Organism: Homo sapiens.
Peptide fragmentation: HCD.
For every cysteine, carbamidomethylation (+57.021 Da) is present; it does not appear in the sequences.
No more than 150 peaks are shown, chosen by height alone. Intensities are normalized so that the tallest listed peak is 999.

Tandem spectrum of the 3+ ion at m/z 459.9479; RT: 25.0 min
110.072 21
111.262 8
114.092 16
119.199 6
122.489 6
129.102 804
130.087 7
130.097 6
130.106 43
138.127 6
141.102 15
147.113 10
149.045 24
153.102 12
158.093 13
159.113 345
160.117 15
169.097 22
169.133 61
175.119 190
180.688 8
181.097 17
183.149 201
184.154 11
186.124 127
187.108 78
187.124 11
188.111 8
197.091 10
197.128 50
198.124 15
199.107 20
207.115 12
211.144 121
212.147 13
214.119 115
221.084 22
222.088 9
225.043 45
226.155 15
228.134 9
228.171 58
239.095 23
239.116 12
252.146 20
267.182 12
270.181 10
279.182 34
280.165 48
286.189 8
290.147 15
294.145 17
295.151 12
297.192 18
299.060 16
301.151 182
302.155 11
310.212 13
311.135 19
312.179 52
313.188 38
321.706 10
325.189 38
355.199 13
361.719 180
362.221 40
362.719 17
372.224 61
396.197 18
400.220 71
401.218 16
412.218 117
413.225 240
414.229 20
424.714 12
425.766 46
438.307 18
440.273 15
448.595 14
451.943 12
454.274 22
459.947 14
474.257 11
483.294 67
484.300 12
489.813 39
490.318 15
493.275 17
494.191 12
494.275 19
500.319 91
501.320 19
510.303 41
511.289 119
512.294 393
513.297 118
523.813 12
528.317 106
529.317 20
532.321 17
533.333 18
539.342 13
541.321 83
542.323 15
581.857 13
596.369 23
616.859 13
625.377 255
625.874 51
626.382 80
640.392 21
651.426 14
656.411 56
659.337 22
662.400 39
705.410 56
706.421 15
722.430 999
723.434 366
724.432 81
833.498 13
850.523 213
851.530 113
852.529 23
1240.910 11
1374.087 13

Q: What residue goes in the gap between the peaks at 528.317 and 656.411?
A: Observed 128.094, residue mass 128.095, matched to lysine (K).

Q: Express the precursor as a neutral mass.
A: The m/z less the proton mass (1.00728), all multiplied by 3, is 1376.822 Da.

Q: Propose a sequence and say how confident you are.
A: KSVNVKPLVTHR
Certainty: 0.99

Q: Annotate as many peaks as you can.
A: 722.430 y6, 512.294 y4, 723.434 y6 isotope, 159.113 SV-CO internal, 625.377 y5, 413.225 y3, 850.523 y7, 183.149 PL-CO internal, 175.119 y1, 301.151 SVN internal, 361.719 y6++, 186.124 VN-CO internal, 211.144 PL internal, 511.289 b5-NH3, 513.297 y4 isotope, 412.218 b4-NH3, 214.119 VN internal, 851.530 y7 isotope, 528.317 b5, 500.319 a5, 724.432 y6 2nd isotope, 626.382 y5 isotope, 187.108 SV internal, 400.220 SVNV internal, 228.171 VK internal, 656.411 b6, 705.410 y6-NH3, 312.179 y2, 425.766 y7++, 510.303 b5-H2O, 362.221 y6++ isotope, 313.188 VNV internal, 852.529 y7 2nd isotope, 169.097 SV-H2O internal, 454.274 precursor-NH3+++, 110.072 Imm-H, 529.317 b5 isotope, 199.107 b2-NH3, 414.229 y3 isotope, 501.320 a5 isotope, 438.307 VKPL internal, 297.192 b3-H2O, 396.197 y3-NH3, 532.321 y9++, 160.117 SV-CO internal isotope, 226.155 KP internal, 198.124 b2-H2O, 459.947 precursor+++, 616.859 y11-NH3++, 158.093 y1-NH3, 833.498 y7-NH3, 581.857 y10++, 212.147 PL internal isotope, 310.212 PLV internal, 239.116 TH internal, 207.115 y3++, 523.813 y9-NH3++, 302.155 SVN internal isotope, 184.154 PL-CO internal isotope, 188.111 SV internal isotope

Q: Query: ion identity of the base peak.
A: The ion y6 accounts for m/z 722.430: the last 6 residues (PLVTHR), charge 1+.

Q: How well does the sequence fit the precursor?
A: Computed m/z 459.9490, giving -2.4 ppm error.

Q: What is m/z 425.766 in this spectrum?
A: Peak at m/z 425.766, assigned y7++: the last 7 residues (KPLVTHR), charge 2+.